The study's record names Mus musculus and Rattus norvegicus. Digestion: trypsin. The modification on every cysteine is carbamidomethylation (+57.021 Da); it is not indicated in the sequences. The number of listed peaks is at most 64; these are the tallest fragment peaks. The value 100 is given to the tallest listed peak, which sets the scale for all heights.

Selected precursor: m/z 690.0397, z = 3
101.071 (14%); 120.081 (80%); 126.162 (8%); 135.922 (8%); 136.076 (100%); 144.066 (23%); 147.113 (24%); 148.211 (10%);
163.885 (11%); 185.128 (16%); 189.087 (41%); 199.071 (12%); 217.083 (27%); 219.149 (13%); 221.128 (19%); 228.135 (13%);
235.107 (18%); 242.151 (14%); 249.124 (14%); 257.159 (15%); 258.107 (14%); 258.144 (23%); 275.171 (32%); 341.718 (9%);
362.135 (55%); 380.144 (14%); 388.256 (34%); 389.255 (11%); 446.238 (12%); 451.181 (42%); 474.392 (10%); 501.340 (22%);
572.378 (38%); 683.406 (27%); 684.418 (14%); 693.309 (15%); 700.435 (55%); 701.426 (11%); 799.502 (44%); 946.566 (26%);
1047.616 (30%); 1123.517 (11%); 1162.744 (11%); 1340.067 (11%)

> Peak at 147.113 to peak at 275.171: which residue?
The spacing of 128.058 matches glutamine (Q), whose residue mass is 128.059.

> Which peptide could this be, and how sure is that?
DTYALEQSLTFVQALIQK
Estimated probability: 0.99
Runners-up: none close

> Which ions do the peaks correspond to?
  147.113 y1
  275.171 y2
  388.256 y3
  501.340 y4
  572.378 y5
  700.435 y6
  799.502 y7
  946.566 y8
  1047.616 y9
  217.083 b2
  380.144 b3
  451.181 b4
  693.309 b6
  257.159 y2-18
  258.144 y2-17
  683.406 y6-17
  199.071 b2-18
  362.135 b3-18
  189.087 a2
  185.128 internal AL
  221.128 internal TF-28
  228.135 internal VQ
  235.107 internal YA
  242.151 internal IQ
  249.124 internal TF
  258.107 internal EQ
  446.238 internal FVQA
  101.071 imm(Q)
  120.081 imm(F)
  136.076 imm(Y)

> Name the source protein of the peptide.
Metabotropic glutamate receptor 7 (Grm7, Q68ED2, Mus musculus), residues 112 to 129; number of other genes with the same peptide: 1.

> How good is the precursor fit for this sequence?
Computed m/z 690.0369, giving +4.1 ppm error.

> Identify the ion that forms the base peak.
m/z 136.076 = imm(Y); the immonium ion of tyrosine.